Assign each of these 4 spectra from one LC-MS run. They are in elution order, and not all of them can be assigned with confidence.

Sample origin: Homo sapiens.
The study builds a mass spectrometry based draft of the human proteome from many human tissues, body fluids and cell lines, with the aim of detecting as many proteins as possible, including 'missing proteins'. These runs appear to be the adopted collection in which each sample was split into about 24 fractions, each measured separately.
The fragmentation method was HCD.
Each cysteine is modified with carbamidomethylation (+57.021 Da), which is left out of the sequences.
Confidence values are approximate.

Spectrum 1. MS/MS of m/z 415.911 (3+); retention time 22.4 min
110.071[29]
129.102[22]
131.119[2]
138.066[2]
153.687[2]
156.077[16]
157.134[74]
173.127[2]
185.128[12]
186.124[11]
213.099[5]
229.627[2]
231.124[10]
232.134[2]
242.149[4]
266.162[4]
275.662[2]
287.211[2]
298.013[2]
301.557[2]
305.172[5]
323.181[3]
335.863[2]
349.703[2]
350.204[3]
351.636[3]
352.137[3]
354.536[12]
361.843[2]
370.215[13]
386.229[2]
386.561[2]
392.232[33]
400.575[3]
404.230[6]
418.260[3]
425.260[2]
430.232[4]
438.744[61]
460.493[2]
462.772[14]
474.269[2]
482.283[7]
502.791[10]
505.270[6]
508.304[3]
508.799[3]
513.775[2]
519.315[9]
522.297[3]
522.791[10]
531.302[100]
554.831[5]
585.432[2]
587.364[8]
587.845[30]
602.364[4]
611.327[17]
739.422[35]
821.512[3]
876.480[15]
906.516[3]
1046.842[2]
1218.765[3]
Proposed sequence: ALGKHKERIGH (0.99)
Intensity explained: 77% | Order not fixed by the main ion series: R8-I9
Explained peaks: 156.077: y1, 213.099: y2, 482.283: y4, 611.327: y5, 739.422: y6, 370.215: y6++, 876.480: y7, 438.744: y7++, 502.791: y8++, 531.302: y9++, 354.536: y9+++, 587.845: y10++, 392.232: y10+++, 185.128: b2, 242.149: b3, 138.066: y1-H2O, 430.232: y7-NH3++, 522.297: y9-H2O++, 522.791: y9-NH3++, 508.799: b9-NH3++, 157.134: a2, 186.124: internal-GK, 266.162: internal-KH, 323.181: internal-GKH, 110.071: imm(H)

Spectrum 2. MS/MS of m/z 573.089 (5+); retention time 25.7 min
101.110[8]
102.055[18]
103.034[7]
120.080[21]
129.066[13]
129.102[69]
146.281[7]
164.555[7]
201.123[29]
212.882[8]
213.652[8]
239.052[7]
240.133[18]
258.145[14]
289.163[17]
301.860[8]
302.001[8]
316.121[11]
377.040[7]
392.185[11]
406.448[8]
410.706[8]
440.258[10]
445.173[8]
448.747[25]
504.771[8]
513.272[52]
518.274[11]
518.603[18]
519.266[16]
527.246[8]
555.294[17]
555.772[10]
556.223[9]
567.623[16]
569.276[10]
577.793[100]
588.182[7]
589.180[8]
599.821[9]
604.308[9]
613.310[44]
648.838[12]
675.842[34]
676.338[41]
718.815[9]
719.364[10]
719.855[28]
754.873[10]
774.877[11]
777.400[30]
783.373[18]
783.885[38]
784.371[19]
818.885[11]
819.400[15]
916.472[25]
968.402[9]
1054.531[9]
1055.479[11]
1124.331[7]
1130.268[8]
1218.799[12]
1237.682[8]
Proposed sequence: KAPRGDVTAEEAAGASPAKANGQEN[Deamidated]GHVK (0.80) or KAPRGDVTAEEAAGASPAKAN[Deamidated]GQENGHVK (0.10)
Explained peaks (best match): 440.258: y4, 555.294: y5, 675.842: y13++, 719.364: y14++, 754.873: y15++, 783.373: y16++, 448.747: b9++, 513.272: b10++, 577.793: b11++, 613.310: b12++, 648.838: b13++, 129.102: y1-H2O, 774.877: y16-NH3++, 569.276: b11-NH3++, 604.308: b12-H2O++, 102.055: imm(E), 676.338: y13++ 13C

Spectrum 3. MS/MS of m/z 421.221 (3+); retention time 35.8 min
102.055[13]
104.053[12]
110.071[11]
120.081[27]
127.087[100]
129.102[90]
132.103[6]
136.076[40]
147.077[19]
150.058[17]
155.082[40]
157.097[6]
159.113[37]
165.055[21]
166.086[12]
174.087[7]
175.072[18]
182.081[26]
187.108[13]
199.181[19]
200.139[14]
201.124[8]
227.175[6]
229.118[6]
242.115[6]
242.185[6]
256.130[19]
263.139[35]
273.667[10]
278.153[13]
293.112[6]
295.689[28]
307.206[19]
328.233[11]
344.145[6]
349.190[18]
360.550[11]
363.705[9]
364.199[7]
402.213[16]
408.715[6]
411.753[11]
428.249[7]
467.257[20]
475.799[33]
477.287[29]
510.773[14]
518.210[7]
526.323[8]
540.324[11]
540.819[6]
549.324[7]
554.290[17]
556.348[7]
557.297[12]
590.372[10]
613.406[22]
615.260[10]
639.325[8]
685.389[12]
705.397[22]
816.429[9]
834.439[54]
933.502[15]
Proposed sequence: GPSSVEDIKAKM (0.99)
Intensity explained: 43% | Order not fixed by the main ion series: none
Explained peaks: 150.058: y1, 278.153: y2, 349.190: y3, 477.287: y4, 590.372: y5, 295.689: y5++, 705.397: y6, 834.439: y7, 933.502: y8, 467.257: y8++, 510.773: y9++, 554.290: y10++, 402.213: y11+++, 155.082: b2, 242.115: b3, 816.429: y7-H2O, 408.715: y7-H2O++, 127.087: a2, 328.233: internal-KAK, 344.145: internal-VED, 428.249: internal-DIKA, 615.260: internal-PSSVED, 102.055: imm(E), 104.053: imm(M)

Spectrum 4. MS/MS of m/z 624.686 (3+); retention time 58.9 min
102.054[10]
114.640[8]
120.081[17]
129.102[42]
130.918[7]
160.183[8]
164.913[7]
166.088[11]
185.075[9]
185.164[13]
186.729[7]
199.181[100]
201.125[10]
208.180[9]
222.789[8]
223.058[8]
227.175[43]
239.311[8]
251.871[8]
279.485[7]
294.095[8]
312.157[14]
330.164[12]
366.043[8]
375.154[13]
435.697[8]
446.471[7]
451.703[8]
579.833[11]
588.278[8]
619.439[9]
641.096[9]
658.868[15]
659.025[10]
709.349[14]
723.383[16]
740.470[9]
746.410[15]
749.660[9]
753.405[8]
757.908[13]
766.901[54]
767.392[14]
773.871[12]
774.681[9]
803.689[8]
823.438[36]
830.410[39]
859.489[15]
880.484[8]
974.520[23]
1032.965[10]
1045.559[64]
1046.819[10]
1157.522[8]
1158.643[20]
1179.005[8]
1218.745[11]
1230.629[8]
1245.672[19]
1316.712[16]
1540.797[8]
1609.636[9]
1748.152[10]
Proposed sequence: LILSEASLADLNSRLEK (0.99)
Intensity explained: 53% | Order not fixed by the main ion series: N12-K17
Explained peaks: 746.410: y6, 859.489: y7, 974.520: y8, 1045.559: y9, 1158.643: y10, 579.833: y10++, 1245.672: y11, 1316.712: y12, 658.868: y12++, 723.383: y13++, 766.901: y14++, 823.438: y15++, 227.175: b2, 129.102: y1-H2O, 199.181: a2, 312.157: internal-LSE-H2O, 330.164: internal-LSE, 102.054: imm(E)